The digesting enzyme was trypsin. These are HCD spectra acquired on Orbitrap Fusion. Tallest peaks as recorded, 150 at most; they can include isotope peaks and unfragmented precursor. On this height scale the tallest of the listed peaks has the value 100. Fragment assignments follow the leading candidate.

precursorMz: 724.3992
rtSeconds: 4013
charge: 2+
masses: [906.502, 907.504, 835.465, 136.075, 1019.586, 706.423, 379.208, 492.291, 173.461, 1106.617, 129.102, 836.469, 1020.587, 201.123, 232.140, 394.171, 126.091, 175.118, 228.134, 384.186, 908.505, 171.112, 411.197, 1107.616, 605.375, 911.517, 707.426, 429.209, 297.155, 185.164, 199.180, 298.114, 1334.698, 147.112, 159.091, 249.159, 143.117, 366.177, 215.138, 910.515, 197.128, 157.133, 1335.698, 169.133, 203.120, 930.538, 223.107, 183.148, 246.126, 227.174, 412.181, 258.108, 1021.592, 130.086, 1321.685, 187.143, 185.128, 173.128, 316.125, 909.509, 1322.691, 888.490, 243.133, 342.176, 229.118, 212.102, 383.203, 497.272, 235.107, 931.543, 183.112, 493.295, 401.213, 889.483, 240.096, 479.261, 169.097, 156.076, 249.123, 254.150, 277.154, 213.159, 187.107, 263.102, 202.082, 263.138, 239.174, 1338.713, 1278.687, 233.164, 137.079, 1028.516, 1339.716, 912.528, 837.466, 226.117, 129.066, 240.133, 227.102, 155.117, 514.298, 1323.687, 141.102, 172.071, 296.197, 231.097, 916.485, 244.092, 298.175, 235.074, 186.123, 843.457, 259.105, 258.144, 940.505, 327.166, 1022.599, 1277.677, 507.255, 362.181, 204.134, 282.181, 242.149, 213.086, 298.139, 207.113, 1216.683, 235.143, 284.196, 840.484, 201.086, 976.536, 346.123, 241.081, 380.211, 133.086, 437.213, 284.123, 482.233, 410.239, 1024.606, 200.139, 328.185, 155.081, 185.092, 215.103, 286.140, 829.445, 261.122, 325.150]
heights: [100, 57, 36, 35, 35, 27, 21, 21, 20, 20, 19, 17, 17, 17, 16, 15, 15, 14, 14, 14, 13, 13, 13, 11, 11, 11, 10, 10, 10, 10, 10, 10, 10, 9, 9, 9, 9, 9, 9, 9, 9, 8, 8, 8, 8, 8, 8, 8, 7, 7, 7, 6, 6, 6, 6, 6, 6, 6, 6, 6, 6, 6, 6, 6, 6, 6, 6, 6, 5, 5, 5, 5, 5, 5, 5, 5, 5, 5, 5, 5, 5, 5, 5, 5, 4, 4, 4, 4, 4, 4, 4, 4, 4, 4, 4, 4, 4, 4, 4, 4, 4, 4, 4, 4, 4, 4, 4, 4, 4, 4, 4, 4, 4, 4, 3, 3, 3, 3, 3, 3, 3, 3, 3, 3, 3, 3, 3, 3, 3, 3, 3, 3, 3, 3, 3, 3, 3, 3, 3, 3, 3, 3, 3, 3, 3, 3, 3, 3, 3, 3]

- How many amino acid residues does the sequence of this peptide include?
  Residues: 14.

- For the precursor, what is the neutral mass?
  1446.784 Da, the result of (m/z minus 1.00728) times 2.

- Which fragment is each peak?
  175.118 is y1 | 232.140 is y2 | 379.208 is y3 | 492.291 is y4 | 605.375 is y5 | 706.423 is y6 | 835.465 is y7 | 906.502 is y8 | 1019.586 is y9 | 1106.617 is y10 | 1277.677 is y12 | 1334.698 is y13 | 171.112 is b2 | 228.134 is b3 | 342.176 is b4 | 429.209 is b5 | 362.181 is y3-NH3 | 888.490 is y8-H2O | 889.483 is y8-NH3 | 325.150 is b4-NH3 | 411.197 is b5-H2O | 412.181 is b5-NH3 | 143.117 is a2 | 200.139 is a3 | 401.213 is a5 | 157.133 is internal-IA-CO | 172.071 is internal-GN | 173.128 is internal-SI-CO | 183.112 is internal-SI-H2O | 185.128 is internal-IA | 187.143 is internal-TI-CO | 197.128 is internal-TI-H2O | 199.180 is internal-II-CO | 201.086 is internal-AE | 201.123 is internal-SI | 202.082 is internal-NS | 213.086 is internal-ET-H2O | 215.138 is internal-TI | 227.174 is internal-II | 231.097 is internal-ET | 259.105 is internal-GNS | 316.125 is internal-GGNS | 380.211 is y3+i | 493.295 is y4+i | 707.426 is y6+i | 836.469 is y7+i | 837.466 is y7+2i | 907.504 is y8+i | 908.505 is y8+2i | 909.509 is y8+3i | 1020.587 is y9+i | 1021.592 is y9+2i | 1022.599 is y9+3i | 1107.616 is y10+i | 1278.687 is y12+i | 1335.698 is y13+i

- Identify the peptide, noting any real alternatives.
  IGGNSIAETIIFGR
Confidence: near certain

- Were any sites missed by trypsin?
  None.

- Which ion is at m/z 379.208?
  The signal at m/z 379.208 corresponds to y3, namely the last 3 residues (FGR), charge 1+.